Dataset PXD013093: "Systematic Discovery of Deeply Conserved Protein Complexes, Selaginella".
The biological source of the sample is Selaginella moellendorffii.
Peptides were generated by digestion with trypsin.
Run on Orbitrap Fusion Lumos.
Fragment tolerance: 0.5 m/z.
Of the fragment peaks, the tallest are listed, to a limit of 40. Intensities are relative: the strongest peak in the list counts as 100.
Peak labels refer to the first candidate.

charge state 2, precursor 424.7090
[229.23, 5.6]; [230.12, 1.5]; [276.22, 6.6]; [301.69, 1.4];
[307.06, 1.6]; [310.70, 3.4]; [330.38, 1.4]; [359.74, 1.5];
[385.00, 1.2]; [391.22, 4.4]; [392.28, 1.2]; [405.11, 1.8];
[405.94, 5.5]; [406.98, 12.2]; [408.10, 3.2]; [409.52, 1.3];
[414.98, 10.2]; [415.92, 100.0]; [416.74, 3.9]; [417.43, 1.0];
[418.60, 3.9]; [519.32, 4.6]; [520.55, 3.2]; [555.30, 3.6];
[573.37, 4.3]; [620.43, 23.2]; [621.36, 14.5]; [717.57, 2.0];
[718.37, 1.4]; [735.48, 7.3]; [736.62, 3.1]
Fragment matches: {"276.22": "y2 +TR", "391.22": "y3 +D", "519.32": "y4 +Q", "620.43": "y5 +T", "310.70": "y5^2", "735.48": "y6 +D", "229.23": "b2 +ID", "573.37": "b5 +TQD", "555.30": "b5-H2O", "415.92": "prec-H2O^2", "392.28": "y3 isotope", "736.62": "y6 isotope"}
Call: IDTQDTR 0.99
Chemical formula: C33H57N11O15
Error: -0.1 ppm
Measured neutral mass: 847.403 Da
Order not fixed by the main ion series: T6-R7